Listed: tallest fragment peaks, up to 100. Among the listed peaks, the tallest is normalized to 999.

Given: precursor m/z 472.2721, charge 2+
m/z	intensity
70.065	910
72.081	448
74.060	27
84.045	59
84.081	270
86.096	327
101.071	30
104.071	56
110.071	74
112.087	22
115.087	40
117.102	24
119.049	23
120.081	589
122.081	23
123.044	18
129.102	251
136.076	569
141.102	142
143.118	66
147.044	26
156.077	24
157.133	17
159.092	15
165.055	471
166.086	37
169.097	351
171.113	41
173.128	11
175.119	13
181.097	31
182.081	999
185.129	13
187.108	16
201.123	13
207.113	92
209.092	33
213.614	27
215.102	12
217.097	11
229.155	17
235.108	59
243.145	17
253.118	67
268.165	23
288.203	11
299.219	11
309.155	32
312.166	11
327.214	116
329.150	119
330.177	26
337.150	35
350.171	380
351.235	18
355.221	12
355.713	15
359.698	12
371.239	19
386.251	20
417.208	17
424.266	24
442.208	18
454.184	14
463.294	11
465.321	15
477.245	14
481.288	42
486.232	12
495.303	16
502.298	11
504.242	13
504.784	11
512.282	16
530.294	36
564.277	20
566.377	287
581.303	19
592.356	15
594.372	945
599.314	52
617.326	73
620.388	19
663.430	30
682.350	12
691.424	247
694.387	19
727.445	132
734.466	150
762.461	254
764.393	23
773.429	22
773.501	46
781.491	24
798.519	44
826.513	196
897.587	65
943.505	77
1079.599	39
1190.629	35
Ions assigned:
immonium P 70.07
immonium V 72.08
immonium L/I 86.10
immonium R-NH3 112.09
immonium Y 136.08
int. PA-CO 141.10
a2 143.12
int. PA 169.10
b2 171.11
y1 182.08
y2-H2O 235.11
y2 253.12
int. PGL 268.17
a3 299.22
b3 327.21
y3 350.17
b4 424.27
b5 481.29
a6 566.38
b6 594.37
y6 617.33
a7 663.43
b7 691.42
a8 734.47
b8 762.46
y7 773.43
Suggested sequence: AVRPGLPAY (prob. 99%)
Mods: none
Molecular formula: C44H70N12O11
Calculated monoisotopic mass: 942.5287 Da
Mass error: +1.0 ppm
Matched intensity: 64%
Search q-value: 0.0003
From protein: Vacuolar protein sorting-associated protein 18 homolog (VPS18, Q9P253)
Position in protein: 882-890
Organism: Homo sapiens
Observed mass: 942.530 Da
Residues the ladder does not order: A1-V2

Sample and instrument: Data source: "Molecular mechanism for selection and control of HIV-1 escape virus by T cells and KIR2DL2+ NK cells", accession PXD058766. Organisms in this study: Homo sapiens and Human immunodeficiency virus 1. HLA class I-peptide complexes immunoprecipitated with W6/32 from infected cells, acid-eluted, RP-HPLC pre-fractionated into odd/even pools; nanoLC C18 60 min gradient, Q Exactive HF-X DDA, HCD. The sample: strain: CD4.221-C*12:02; material: B lymphoblastoid cells; treatment: HIV-1 NL4-3 PolV472A infection; genotype: virus Pol V472A mutant; time: 3 days post infection; extract: HLA class I peptides (W6/32 immunoprecipitation); fraction: even fraction pool. Note that the peptides were measured with no protease digestion.